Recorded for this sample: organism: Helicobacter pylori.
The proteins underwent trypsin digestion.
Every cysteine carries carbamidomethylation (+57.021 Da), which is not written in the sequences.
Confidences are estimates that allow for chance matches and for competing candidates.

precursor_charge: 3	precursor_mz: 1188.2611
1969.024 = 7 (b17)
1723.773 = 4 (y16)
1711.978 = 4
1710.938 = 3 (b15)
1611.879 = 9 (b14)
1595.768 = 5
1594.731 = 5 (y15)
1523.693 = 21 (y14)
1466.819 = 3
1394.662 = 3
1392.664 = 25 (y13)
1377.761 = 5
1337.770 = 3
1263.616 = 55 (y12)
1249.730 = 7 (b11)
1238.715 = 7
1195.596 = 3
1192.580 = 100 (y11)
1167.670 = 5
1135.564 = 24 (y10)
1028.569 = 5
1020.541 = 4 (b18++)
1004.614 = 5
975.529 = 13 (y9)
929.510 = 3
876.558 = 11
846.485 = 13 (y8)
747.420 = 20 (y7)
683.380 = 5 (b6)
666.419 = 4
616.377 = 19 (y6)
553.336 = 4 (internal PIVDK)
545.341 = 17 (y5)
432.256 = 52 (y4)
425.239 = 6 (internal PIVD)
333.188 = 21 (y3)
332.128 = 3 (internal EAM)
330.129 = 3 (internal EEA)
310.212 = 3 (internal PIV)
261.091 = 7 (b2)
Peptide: EMLPIVDKPLIQYAVEEAMEAGCEVMAIVTGR (0.99)
Modified residues: only the fixed ones | Chemical formula: C155H256N38O49S4 | Calculated mass: 3561.7591 Da | Mass error: +0.7 ppm | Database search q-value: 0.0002 | Neutral mass: 3561.761 Da | Residues whose order the peaks leave open: E1-M2, L3-V6, D7-I11, Q12-A14, T30-R32